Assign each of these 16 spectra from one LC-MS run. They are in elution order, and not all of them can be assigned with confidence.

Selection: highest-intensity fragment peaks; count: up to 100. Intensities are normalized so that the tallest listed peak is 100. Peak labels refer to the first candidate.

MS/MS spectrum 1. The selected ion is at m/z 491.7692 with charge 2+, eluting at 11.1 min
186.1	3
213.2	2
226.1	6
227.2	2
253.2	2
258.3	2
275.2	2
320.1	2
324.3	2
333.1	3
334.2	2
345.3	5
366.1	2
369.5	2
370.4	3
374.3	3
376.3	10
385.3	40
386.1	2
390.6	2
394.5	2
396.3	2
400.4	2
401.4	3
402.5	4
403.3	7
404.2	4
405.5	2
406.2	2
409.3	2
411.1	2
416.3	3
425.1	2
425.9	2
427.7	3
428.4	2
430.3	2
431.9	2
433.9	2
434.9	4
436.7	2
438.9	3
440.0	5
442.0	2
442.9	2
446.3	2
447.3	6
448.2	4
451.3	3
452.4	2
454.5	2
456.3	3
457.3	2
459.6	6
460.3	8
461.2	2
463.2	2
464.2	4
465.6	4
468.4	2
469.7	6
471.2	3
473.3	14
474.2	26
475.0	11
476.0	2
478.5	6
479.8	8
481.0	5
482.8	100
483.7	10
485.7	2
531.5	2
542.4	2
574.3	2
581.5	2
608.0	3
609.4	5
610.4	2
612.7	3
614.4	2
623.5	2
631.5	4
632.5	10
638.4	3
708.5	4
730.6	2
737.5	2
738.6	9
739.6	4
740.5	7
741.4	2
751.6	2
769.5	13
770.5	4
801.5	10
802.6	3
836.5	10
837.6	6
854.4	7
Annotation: prec-H2O++ (482.8); y7++ (385.3); y7+ (769.5); y6+ (632.5); y7-H2O++ (376.3); b8+ (836.5); y4+ (460.3); b8+ isotope (837.6); y3+ (345.3); y7+ isotope (770.5); b6+ (638.4); b3-H2O+ (333.1); a2+ (186.1); b7+ (737.5); y4+ isotope (461.2)
Peptide: NVHTADVVK (confidence 95%)

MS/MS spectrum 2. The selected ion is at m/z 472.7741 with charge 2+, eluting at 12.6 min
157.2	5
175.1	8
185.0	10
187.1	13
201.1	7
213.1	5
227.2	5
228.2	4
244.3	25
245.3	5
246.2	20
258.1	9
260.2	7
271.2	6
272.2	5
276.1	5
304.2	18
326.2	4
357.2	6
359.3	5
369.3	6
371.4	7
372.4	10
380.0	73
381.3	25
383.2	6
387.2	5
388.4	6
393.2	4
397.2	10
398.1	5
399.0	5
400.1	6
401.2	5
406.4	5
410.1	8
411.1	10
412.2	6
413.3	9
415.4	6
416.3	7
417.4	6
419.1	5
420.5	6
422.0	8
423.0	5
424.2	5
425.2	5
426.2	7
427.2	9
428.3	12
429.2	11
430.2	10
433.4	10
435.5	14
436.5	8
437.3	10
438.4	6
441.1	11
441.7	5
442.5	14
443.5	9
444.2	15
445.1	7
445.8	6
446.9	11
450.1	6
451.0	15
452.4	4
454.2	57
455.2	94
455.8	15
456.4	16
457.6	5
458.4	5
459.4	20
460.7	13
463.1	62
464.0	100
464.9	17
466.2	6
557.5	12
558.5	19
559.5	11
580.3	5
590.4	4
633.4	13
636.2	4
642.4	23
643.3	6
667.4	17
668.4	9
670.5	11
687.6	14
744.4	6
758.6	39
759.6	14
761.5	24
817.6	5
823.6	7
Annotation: prec-H2O++ (464.0); y7++ (380.0); y7+ (758.6); y4+ (459.4); y5+ (558.5); y6+ (687.6); y7+ isotope (759.6); b2+ (187.1); b6+ (557.5); b7+ (670.5); b3+ (258.1); y3+ (388.4); b4-H2O+ (369.3); b4+ (387.2)
Peptide: GEAEVALKK (confidence 98%)

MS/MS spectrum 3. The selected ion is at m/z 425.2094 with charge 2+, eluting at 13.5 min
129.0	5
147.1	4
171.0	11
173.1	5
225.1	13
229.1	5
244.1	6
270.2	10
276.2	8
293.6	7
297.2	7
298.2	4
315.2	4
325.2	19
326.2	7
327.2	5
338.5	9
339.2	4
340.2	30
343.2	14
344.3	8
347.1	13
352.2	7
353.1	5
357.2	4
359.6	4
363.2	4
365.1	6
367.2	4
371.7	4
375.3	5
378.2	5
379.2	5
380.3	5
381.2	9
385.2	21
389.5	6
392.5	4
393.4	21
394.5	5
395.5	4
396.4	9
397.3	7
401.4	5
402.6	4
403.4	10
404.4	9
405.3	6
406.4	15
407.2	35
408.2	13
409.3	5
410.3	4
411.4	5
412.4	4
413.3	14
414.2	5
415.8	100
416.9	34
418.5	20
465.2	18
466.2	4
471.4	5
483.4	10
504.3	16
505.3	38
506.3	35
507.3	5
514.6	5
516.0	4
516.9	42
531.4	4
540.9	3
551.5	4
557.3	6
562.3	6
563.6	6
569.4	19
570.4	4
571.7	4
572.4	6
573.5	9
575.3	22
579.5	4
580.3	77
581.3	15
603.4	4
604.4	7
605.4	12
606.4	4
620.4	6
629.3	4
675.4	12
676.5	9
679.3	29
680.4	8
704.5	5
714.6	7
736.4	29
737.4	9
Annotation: prec-H2O++ (415.8); y6+ (580.3); y7++ (340.2); y8+ (736.4); y7+ (679.3); b4+ (385.2); y5+ (465.2); y6+ isotope (581.3); b2+ (171.0); b3+ (270.2); y8+ isotope (737.4); y7+ isotope (680.4); b4-H2O+ (367.2); y5+ isotope (466.2); y1+ (147.1)
Peptide: IGVDGGGM(+15.99)K (confidence 80%)

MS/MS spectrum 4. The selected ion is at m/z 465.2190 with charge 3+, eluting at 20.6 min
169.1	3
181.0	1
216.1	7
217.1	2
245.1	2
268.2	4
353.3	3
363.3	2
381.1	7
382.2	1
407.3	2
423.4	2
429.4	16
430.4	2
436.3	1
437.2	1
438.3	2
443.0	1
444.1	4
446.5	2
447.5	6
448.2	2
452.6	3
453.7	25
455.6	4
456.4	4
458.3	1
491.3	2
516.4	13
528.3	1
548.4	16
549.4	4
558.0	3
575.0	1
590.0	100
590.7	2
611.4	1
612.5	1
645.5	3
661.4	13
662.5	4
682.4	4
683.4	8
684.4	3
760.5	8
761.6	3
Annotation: y10++ (590.0); y9++ (516.4); b2+ (216.1); b8++ (452.6); y7++ (423.4)
Peptide: SQFGEM(+15.99)HAEITK (confidence 45%)

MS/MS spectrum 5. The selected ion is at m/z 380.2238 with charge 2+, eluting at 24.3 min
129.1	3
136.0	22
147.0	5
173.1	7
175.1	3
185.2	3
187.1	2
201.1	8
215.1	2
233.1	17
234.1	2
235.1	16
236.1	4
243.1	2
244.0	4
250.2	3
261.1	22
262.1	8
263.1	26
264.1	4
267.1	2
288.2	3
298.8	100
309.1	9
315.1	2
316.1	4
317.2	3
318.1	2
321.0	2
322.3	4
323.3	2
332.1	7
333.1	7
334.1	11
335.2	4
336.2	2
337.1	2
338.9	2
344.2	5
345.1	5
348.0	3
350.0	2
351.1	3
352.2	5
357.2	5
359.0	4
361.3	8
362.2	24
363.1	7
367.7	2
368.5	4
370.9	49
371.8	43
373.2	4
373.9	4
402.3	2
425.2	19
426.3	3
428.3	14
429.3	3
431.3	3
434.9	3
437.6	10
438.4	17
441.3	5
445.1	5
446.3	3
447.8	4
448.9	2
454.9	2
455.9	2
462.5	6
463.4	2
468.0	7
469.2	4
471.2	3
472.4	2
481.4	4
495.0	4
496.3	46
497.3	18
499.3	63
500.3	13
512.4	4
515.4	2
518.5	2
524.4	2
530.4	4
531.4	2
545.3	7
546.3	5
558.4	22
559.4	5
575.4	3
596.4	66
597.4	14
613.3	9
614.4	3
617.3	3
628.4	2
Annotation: y6++ (298.8); y6+ (596.4); y5+ (499.3); prec-H2O++ (370.9); b2+ (261.1); a2+ (233.1); y6+ isotope (597.4); y4+ (428.3); b6+ (613.3); b3+ (332.1); b6+ isotope (614.4)
Peptide: YPAPALK (confidence 85%)

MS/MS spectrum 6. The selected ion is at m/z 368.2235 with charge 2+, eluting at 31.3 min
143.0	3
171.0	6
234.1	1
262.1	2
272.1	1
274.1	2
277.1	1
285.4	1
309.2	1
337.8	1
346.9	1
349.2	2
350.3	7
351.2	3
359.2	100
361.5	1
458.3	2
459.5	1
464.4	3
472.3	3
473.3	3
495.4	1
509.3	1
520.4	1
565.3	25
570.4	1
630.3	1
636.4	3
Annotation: prec-H2O++ (359.2); y5+ (565.3); b2+ (171.0); y6+ (636.4); y3+ (351.2); a2+ (143.0); y4+ (464.4)
Peptide: VATIFGK (confidence 65%)

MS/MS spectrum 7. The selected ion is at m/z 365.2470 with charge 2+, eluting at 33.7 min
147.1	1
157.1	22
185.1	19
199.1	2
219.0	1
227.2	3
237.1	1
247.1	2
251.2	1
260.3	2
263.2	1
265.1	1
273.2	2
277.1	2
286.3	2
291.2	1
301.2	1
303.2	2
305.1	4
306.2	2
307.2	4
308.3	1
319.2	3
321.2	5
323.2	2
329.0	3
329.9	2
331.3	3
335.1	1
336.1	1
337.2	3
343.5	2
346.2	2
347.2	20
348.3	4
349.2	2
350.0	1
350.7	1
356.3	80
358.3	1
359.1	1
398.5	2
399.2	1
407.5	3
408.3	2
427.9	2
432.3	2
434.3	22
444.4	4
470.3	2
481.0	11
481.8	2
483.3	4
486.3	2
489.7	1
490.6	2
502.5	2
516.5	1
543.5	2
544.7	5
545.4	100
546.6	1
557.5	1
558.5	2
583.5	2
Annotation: y5+ (545.4); prec-H2O++ (356.3); a2+ (157.1); b2+ (185.1); y4+ (444.4); y3+ (331.3); b5+ (470.3); y2+ (260.3); y5+ isotope (546.6)
Peptide: AITIALK (confidence 80%)

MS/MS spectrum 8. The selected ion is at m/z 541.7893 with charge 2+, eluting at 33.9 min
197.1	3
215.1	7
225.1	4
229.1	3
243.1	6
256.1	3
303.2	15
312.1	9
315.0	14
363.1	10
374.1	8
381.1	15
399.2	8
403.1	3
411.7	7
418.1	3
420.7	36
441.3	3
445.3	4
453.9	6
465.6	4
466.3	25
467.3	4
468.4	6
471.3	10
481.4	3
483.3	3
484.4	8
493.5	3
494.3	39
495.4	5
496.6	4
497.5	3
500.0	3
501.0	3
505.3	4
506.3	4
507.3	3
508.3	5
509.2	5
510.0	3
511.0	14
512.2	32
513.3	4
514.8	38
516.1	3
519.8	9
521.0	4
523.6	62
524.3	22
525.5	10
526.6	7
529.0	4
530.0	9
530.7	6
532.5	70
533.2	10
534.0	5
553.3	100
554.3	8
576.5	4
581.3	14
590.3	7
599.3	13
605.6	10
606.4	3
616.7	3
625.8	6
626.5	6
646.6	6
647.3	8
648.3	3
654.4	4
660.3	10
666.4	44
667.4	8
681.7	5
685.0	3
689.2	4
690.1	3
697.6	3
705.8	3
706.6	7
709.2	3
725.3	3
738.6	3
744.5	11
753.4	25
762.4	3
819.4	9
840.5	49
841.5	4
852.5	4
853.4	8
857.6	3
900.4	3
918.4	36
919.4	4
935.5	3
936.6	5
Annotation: y5+ (553.3); prec-H2O++ (532.5); y8+ (840.5); y6+ (666.4); b9-H2O+ (918.4); y8++ (420.7); b5-H2O+ (512.2); y7+ (753.4); y4+ (466.3); y3+ (303.2); b6-H2O+ (599.3); b3-H2O+ (312.1); b8-H2O+ (819.4); b4-H2O+ (399.2); y5+ isotope (554.3); y6+ isotope (667.4); a2+ (215.1); b2+ (243.1); y8+ isotope (841.5); b5-H2O+ isotope (513.3); y4+ isotope (467.3); b2-H2O+ (225.1); b9-H2O+ isotope (919.4); b7-H2O+ (762.4)
Peptide: EISSLSYGVK (confidence 99%)

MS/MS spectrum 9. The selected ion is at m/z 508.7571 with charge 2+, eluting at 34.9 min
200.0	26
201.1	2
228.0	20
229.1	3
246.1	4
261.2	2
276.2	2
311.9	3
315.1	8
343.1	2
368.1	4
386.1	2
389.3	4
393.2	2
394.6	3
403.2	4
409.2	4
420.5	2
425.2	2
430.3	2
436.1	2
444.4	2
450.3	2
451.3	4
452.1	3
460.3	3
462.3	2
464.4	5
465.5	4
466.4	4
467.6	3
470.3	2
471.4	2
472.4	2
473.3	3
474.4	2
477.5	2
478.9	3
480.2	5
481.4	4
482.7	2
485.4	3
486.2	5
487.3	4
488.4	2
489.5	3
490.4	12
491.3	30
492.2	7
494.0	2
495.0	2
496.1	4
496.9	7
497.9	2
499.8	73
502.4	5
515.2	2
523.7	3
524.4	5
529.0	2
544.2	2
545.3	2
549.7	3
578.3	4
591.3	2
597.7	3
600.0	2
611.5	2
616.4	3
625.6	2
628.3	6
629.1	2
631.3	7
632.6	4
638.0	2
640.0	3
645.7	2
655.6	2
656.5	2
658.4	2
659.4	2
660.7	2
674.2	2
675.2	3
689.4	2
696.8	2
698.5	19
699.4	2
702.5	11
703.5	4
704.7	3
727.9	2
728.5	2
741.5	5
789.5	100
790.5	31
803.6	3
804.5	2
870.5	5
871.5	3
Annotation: -
Peptide: no peptide assigned

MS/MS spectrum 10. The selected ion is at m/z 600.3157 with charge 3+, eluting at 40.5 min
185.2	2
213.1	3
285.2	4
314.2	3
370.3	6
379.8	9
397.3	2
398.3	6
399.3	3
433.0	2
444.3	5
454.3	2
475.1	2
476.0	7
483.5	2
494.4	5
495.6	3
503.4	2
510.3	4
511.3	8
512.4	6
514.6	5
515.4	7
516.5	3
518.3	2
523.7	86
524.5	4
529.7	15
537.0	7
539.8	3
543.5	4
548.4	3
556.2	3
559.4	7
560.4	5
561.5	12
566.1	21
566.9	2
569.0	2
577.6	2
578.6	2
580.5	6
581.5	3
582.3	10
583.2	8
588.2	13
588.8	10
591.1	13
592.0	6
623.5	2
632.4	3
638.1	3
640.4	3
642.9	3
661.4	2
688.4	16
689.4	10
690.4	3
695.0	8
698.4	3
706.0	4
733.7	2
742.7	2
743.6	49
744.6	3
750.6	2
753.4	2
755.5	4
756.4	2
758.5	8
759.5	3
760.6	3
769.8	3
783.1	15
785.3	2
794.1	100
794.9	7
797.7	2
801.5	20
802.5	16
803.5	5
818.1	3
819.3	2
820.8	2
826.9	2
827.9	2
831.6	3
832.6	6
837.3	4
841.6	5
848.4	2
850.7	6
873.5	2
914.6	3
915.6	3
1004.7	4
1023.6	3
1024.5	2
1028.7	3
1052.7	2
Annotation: y15++ (794.1); y15-H2O+++ (523.7); y14++ (743.6); y15+++ (529.7); b6+ (582.3); y7++ (379.8); y7+ (758.5); b3+ (314.2); b2+ (213.1); y7+ isotope (759.5); y5+ (548.4); y6+ (661.4)
Peptide: VLTPNGGESWPIGTKDK (confidence 99%)

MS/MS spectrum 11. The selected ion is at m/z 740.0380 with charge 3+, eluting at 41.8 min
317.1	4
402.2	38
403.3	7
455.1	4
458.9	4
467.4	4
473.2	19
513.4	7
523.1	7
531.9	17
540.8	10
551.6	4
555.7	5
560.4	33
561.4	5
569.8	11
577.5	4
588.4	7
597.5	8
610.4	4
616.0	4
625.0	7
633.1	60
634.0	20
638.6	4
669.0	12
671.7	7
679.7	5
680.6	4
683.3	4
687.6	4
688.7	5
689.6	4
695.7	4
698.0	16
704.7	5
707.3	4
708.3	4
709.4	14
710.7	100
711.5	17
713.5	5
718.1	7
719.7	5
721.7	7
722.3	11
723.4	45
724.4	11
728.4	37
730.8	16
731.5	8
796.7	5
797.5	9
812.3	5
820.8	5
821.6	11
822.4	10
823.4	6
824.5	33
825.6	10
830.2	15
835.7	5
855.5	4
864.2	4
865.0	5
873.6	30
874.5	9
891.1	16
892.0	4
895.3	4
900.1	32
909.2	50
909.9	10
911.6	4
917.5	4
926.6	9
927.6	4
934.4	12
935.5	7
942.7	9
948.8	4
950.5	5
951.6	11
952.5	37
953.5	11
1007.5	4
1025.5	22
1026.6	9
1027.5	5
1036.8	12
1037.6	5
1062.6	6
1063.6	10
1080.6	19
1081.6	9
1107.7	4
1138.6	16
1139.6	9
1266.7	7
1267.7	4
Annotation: -
Peptide: not identified

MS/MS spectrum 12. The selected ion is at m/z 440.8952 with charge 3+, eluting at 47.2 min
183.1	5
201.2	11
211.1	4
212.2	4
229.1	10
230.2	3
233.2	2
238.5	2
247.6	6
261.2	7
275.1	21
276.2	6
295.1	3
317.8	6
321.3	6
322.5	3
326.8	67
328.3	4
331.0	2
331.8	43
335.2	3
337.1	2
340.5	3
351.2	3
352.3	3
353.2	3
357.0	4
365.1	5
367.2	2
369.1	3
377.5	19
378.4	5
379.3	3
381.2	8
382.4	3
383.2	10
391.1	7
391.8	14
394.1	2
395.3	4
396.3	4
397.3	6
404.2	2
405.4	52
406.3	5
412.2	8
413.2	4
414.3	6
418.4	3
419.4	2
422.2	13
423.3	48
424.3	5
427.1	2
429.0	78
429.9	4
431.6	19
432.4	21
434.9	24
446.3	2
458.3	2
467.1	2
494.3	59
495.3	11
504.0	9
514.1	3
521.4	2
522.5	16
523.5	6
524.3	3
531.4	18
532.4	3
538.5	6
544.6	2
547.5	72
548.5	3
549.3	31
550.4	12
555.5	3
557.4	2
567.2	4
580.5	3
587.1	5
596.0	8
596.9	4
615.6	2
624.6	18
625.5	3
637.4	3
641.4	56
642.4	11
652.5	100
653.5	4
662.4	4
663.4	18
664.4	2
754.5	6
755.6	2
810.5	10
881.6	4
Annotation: y9++ (547.5); y4+ (494.3); y5+ (641.4); b7-H2O++ (405.4); y3+ (423.3); b6-H2O++ (331.8); b5-H2O++ (275.1); y5+ isotope (642.4); y4+ isotope (495.3); y8++ (504.0); y6+ (754.5); y3+ isotope (424.3); b5+ (567.2); y6+ isotope (755.6)
Peptide: QVSDHLFAFTR (confidence 98%)

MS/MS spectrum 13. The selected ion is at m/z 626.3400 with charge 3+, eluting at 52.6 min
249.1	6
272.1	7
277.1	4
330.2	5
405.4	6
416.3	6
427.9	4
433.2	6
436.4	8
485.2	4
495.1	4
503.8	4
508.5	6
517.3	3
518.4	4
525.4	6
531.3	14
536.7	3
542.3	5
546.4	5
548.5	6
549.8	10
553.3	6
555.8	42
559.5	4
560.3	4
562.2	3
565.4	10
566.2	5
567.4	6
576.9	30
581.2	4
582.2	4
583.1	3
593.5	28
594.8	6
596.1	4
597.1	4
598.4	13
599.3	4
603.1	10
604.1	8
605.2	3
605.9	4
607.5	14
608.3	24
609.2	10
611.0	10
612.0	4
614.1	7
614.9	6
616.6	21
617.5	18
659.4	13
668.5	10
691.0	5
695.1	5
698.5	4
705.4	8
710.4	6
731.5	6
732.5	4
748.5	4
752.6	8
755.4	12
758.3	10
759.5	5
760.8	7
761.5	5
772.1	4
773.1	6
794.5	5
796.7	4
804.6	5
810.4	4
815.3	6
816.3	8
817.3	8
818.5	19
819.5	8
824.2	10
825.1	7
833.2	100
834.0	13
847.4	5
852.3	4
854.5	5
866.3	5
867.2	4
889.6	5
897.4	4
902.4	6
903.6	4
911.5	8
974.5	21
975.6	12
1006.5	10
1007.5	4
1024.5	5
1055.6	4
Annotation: y16++ (833.2); y16+++ (555.8); y17+++ (593.5); y5+ (531.3); y6+ (659.4); y12++ (668.5); y16-H2O++ (824.2); y7+ (758.3); b10+ (1006.5); y11++ (611.0); y8++ (436.4); y4+ (416.3); b6+ (542.3); b10+ isotope (1007.5)
Peptide: VIGSGKDAYDIVKDAVAR (confidence 99%)

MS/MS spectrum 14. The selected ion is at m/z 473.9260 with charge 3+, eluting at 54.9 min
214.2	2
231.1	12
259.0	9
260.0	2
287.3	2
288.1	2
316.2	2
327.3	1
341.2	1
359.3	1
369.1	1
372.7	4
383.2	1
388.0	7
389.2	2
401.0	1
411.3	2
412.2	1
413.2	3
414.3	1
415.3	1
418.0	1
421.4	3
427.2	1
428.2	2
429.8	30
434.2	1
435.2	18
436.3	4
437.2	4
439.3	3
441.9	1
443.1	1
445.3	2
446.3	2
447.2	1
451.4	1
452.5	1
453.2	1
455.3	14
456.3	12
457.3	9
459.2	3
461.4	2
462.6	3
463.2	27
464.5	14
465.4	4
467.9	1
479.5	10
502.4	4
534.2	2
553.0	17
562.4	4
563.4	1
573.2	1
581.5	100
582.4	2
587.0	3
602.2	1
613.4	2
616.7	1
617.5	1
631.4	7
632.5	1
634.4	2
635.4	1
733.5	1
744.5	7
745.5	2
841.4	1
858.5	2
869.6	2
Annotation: -
Peptide: no reliable match

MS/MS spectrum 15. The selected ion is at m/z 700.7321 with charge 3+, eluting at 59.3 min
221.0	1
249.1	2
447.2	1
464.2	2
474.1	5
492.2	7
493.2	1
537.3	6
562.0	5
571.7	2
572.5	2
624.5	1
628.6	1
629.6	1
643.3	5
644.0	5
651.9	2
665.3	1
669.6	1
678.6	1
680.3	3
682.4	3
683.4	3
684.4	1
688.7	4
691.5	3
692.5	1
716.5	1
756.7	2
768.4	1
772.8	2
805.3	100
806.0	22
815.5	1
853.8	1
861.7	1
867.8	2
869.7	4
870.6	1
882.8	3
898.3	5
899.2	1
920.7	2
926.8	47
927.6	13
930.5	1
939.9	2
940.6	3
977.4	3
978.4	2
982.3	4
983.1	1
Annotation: y15++ (805.3); y18++ (926.8); b5+ (492.2); y15+++ (537.3); b5-H2O+ (474.1); y11++ (562.0); y12++ (643.3); y17++ (898.3); y16++ (869.7); y7-NH3+ (682.4); y19+++ (651.9); b5+ isotope (493.2)
Peptide: FTGGEPLLYPGLRPAVLTAK (confidence 90%)

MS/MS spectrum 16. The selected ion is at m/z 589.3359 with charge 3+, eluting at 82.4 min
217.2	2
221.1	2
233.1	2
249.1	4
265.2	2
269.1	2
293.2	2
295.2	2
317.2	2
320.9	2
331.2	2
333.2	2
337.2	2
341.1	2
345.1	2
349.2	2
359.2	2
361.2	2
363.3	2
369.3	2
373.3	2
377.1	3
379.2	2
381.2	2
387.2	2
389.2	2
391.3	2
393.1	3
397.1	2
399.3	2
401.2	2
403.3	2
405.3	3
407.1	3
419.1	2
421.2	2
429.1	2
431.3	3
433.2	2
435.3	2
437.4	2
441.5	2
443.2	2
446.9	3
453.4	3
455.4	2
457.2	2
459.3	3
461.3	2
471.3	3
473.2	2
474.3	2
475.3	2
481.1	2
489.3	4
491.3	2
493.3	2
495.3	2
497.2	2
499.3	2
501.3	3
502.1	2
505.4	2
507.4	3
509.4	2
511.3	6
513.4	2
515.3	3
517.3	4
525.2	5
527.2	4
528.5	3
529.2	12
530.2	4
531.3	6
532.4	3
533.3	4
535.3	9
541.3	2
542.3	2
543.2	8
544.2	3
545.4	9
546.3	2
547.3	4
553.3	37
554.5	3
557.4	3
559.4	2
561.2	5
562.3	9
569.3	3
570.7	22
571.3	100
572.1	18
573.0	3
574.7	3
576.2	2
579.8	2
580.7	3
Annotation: -
Peptide: no reliable match

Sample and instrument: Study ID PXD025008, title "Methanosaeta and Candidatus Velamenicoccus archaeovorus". Sample details: run type: fraction series; organism: Methanosaeta and Candidatus Velamenicoccus archaeovorus (enrichment culture); material: cells; medium: methanogenic medium with limonene as carbon source; extract: 10 000 S pellet (10kS cells); fraction: gel slice 01. The sample was digested using trypsin. Recorded with CID fragmentation (instrument: LTQ Orbitrap Velos). Expect fragment mass errors of up to 0.5 m/z.